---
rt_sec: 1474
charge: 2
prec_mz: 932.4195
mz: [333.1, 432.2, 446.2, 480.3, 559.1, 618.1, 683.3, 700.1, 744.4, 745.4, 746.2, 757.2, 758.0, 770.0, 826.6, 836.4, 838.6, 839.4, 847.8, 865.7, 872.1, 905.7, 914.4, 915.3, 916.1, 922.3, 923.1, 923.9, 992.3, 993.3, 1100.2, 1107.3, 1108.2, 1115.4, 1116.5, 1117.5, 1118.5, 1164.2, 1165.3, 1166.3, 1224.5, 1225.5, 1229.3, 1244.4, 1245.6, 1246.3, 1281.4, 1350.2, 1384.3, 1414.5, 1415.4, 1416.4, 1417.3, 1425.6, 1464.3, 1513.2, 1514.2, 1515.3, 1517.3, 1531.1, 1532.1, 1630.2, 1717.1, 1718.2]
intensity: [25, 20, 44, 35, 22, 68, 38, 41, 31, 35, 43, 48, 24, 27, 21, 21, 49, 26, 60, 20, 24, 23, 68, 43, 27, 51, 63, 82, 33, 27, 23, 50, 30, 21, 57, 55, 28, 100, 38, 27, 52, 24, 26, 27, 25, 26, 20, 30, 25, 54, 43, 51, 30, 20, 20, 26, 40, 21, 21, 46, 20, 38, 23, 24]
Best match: AVNDNWGN(deam)GTSEWVWK (prob. 0.95)
Modifications: deamidation on N8 | Monoisotopic mass: 1862.8224 Da | Error: +1.1 ppm | Explained intensity: 28% | Bonds covered: 6 of 15
Matched peaks: y10 = 1164.2 | y4 = 618.1 | parent-H2O(2+) = 923.1 | y9 = 1107.3 | b7 = 757.2 | b6 = 700.1 | y10 13C = 1165.3 | y8 = 992.3 | y9 13C = 1108.2 | b12-NH3 = 1229.3 | b12 = 1246.3 | y2 = 333.1 | b8 = 872.1 | b7 13C = 758.0 | b11-NH3 = 1100.2 | y3 = 432.2

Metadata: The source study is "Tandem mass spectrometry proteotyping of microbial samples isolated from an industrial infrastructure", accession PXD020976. The proteins had been digested by trypsin. Spectra from LTQ Orbitrap. Fragment tolerance: 0.5 m/z.